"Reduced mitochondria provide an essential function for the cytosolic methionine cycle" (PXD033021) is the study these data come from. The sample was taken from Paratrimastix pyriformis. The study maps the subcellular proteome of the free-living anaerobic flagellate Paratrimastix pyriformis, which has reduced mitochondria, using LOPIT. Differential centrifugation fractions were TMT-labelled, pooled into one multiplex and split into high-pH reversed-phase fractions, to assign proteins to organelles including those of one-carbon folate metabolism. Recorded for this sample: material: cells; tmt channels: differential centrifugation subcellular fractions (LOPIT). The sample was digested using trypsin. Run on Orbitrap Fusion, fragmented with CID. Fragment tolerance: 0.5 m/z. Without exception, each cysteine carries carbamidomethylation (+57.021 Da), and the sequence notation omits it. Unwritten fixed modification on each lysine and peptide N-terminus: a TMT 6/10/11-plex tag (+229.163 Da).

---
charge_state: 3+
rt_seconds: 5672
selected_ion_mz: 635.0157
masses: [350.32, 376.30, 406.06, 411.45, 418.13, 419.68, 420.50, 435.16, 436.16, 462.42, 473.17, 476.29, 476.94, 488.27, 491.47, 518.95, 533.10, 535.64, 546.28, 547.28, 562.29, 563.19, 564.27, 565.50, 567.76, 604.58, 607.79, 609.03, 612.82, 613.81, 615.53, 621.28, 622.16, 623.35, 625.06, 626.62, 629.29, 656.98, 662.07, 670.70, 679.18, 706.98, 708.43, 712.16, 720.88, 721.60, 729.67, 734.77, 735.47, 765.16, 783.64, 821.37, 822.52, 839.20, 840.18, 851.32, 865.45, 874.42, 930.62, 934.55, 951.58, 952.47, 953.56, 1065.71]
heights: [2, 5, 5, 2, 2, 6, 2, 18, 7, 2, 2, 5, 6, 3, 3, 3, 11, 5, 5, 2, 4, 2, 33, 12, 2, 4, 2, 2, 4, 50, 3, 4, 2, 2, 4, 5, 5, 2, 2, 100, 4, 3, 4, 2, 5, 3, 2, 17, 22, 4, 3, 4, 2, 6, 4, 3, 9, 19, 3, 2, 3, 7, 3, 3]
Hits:
  ERPILILCDEPYR: 0.99
Modified residues: only the fixed ones
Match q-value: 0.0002
Observed mass: 1902.025 Da
Identified fragments: 670.70 b9++, 564.27 y4+, 435.16 y3+, 734.77 b10++, 533.10 b7++ or y8++, 865.45 b12++, 952.47 y7+, 436.16 y3+ iso1, 839.20 y6+, 546.28 y4-H2O+, 679.18 y5+, 951.58 b6+, 953.56 y7+ iso1